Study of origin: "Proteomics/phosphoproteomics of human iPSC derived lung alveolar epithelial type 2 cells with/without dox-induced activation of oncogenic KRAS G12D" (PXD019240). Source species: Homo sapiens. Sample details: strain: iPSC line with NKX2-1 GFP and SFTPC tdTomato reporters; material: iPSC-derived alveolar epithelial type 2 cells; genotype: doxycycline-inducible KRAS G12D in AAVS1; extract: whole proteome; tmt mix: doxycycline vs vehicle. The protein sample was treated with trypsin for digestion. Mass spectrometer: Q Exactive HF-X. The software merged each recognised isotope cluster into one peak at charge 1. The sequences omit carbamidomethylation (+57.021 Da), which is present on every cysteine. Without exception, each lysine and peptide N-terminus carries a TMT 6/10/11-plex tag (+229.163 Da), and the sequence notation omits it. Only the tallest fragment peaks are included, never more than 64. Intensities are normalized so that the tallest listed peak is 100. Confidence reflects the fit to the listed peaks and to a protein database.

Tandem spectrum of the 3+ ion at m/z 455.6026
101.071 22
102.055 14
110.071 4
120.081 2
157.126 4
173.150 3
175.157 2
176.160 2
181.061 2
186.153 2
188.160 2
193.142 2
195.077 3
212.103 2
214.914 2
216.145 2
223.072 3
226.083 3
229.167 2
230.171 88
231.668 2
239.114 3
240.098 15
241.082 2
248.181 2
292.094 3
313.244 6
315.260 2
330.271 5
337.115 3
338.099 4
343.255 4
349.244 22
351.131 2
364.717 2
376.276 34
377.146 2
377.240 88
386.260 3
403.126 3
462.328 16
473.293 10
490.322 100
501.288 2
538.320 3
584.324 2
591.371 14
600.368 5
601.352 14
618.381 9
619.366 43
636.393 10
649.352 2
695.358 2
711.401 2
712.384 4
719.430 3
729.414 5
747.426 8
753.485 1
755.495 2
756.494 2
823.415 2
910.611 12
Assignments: [(376.276, "y1 +K"), (618.381, "y3 +QN"), (377.240, "b1 +F"), (490.322, "b2 +L"), (619.366, "b3 +E"), (747.426, "b4 +Q"), (473.293, "y2-NH3"), (600.368, "y3-H2O"), (601.352, "b3-H2O"), (729.414, "b4-H2O"), (349.244, "a1"), (462.328, "a2"), (591.371, "a3"), (719.430, "a4"), (101.071, "imm Q"), (102.055, "imm E"), (120.081, "imm F"), (230.171, "intact tag")]
Proposed peptide: FLEQQNK [possible]
Measured neutral mass: 1363.786 Da